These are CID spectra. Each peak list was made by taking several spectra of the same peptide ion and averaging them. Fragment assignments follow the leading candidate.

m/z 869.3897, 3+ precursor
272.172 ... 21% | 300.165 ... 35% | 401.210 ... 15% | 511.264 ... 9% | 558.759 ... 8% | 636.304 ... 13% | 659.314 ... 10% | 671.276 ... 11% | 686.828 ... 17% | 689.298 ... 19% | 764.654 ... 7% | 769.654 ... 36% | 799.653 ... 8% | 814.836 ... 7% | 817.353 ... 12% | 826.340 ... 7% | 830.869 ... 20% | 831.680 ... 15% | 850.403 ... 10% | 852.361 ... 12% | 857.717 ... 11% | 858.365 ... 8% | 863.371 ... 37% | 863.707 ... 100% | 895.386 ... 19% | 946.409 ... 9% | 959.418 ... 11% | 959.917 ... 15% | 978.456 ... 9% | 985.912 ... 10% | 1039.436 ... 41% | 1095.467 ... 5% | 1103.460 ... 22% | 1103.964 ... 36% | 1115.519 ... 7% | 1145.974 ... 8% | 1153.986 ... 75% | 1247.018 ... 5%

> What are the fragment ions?
636.304 [y5+], 850.403 [y7+], 978.456 [y8+], 1115.519 [y9+], 686.828 [y12++], 830.869 [y14++], 895.386 [y15++], 959.418 [y16++], 1039.436 [y17++], 1103.460 [y18++], 1153.986 [y19++], 769.654 [y19+++], 1247.018 [y20++], 831.680 [y20+++], 300.165 [b2+], 401.210 [b3+], 689.298 [b5+], 817.353 [b6+], 946.409 [b7+], 814.836 [b13++], 985.912 [b16++], 511.264 [b4-H2O+], 272.172 [a2+], 863.371 [parent-H2O+++], 863.707 [parent-NH3+++], 959.917 [y16++ isotope], 1103.964 [y18++ isotope]

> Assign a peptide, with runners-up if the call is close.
{"LWTQC[+57.0215]QEC[+57.0215]QGSLHQDVLC[+57.0215]TSR": "99%"}